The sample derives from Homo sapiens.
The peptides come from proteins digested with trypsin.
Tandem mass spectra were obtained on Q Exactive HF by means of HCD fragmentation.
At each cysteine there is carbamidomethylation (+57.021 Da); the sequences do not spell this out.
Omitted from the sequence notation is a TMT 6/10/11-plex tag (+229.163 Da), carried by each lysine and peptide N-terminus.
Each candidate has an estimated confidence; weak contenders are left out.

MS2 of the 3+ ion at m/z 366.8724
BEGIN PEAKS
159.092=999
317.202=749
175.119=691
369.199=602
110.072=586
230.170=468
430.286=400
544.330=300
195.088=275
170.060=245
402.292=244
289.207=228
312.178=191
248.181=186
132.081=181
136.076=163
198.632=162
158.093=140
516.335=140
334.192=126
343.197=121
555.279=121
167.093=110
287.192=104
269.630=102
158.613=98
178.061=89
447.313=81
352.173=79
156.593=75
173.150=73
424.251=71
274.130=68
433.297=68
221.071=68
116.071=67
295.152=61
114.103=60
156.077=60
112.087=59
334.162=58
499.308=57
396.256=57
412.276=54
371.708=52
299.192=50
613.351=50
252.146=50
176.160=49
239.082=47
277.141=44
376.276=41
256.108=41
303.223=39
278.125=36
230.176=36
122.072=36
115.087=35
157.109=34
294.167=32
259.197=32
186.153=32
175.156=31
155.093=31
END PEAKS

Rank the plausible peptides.
1. SLNWGHR 0.99

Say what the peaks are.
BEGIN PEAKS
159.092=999 Imm-W
317.202=749 b1
175.119=691 y1
369.199=602 y3
110.072=586 Imm-H
230.170=468 cleaved tag
430.286=400 b2
544.330=300 b3
195.088=275 int(GH)
170.060=245 n/a
402.292=244 a2
289.207=228 a1
312.178=191 y2
248.181=186 n/a
132.081=181 n/a
136.076=163 n/a
198.632=162 n/a
158.093=140 y1-NH3
516.335=140 a3
334.192=126 n/a
343.197=121 n/a
555.279=121 y4
167.093=110 int(GH-CO)
287.192=104 n/a
269.630=102 y4-NH3²⁺
158.613=98 n/a
178.061=89 n/a
447.313=81 n/a
352.173=79 y3-NH3
156.593=75 y2²⁺
173.150=73 n/a
424.251=71 n/a
274.130=68 n/a
433.297=68 n/a
221.071=68 n/a
116.071=67 n/a
295.152=61 y2-NH3
114.103=60 n/a
156.077=60 n/a
112.087=59 Imm-R-NH3
334.162=58 n/a
499.308=57 n/a
396.256=57 n/a
412.276=54 b2-H2O
371.708=52 n/a
299.192=50 n/a
613.351=50 n/a
252.146=50 n/a
176.160=49 n/a
239.082=47 n/a
277.141=44 n/a
376.276=41 n/a
256.108=41 n/a
303.223=39 n/a
278.125=36 n/a
230.176=36 n/a
122.072=36 n/a
115.087=35 n/a
157.109=34 y1-H2O
294.167=32 y2-H2O
259.197=32 n/a
186.153=32 n/a
175.156=31 n/a
155.093=31 n/a
END PEAKS

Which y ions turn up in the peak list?
y1, y2, y3 and y4.

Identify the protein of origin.
Thioredoxin reductase 2, mitochondrial (TXNRD2, Q9NNW7), residues 138 to 144.

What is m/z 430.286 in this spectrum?
Ion b2 is the peak at m/z 430.286: the first 2 residues (SL), charge 1+.